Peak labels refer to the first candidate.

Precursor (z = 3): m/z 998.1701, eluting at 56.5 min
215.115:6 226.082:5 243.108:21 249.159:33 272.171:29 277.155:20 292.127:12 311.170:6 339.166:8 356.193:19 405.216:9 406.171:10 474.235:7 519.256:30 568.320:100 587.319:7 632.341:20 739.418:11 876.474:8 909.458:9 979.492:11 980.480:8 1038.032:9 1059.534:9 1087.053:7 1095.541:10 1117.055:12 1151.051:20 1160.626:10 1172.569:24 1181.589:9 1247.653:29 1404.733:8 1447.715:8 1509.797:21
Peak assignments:
mz,ion
568.320,y5
249.159,a2
519.256,b4
272.171,y2
1247.653,y11
1172.569,y22-17(2+)
243.108,internal QN
632.341,b5
277.155,b2
356.193,internal QNI
1117.055,y21(2+)
292.127,internal YQ
739.418,y6
1160.626,y10
406.171,internal YQN
405.216,b3
1059.534,y20(2+)
876.474,y7
1447.715,y13
215.115,internal QN-28
Possible identities:
#1 IYQNIQDGSLDLNAAESGVQHK[+43.0058]PAQPR (0.90)
PTMs: carbamylation on K22; Formula: C127H202N40O44; Share of listed intensity explained: 74%; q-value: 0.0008; Protein's organism: Dreissena polymorpha

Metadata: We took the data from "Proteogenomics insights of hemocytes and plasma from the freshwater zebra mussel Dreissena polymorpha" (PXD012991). The biological source of the sample is Dreissena polymorpha. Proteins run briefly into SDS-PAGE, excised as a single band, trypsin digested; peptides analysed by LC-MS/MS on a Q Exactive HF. Proteolysis was carried out with trypsin.